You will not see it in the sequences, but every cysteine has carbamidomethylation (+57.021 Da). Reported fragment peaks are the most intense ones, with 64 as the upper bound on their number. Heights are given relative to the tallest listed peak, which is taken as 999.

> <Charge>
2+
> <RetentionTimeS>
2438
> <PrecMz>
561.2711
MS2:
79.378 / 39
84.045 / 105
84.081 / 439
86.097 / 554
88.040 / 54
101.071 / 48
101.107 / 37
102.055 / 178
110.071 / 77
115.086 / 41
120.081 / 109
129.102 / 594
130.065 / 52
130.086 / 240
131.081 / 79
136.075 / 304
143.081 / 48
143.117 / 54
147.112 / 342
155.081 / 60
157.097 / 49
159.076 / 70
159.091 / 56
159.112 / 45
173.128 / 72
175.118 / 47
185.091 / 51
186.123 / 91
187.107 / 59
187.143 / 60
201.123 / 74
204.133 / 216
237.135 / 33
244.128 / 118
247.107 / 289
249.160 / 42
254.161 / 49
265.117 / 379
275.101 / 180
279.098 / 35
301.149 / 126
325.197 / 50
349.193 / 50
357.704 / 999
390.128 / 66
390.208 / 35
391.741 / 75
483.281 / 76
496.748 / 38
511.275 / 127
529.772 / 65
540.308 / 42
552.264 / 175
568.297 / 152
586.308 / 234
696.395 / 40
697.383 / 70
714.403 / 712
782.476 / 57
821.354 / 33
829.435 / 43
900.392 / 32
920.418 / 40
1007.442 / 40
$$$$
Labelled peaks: 84.08 = immonium K-NH3, 88.04 = immonium D, 101.11 = immonium K, 102.06 = a1, 129.10 = y1-H2O, 130.09 = y1-NH3, 136.08 = immonium Y, 147.11 = y1, 159.09 = immonium W, 186.12 = y2-H2O, 187.11 = y2-NH3, 204.13 = y2, 254.16 = int PR, 265.12 = a2, 275.10 = b2-H2O, 279.10 = int YD, 325.20 = int PRA, 349.19 = y6-NH3 2+, 357.70 = y6 2+, 390.13 = b3-H2O, 390.21 = y3, 496.75 = y8 2+, 511.28 = int PRAW, 552.26 = precursor-H2O 2+, 568.30 = int PRAWG, 697.38 = y6-NH3, 714.40 = y6, 829.44 = y7, 900.39 = b7-H2O
Best match: Q[Deamidated]YDPRAWGK [very high]
Chemical formula: C51H72N14O15; Calculated mass: 1120.5302 Da; Mass error: -2.2 ppm; Intensity explained: 66%; Backbone bonds with an ion: 6 of 8; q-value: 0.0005; Observed mass: 1120.528 Da

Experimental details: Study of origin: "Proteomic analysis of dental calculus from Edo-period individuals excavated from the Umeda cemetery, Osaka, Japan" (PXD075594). Conditions of this sample: organism: Homo sapiens; material: dental calculus (archaeological). Digest: trypsin. The mass spectrometer used was Q Exactive Plus, with HCD as the fragmentation method.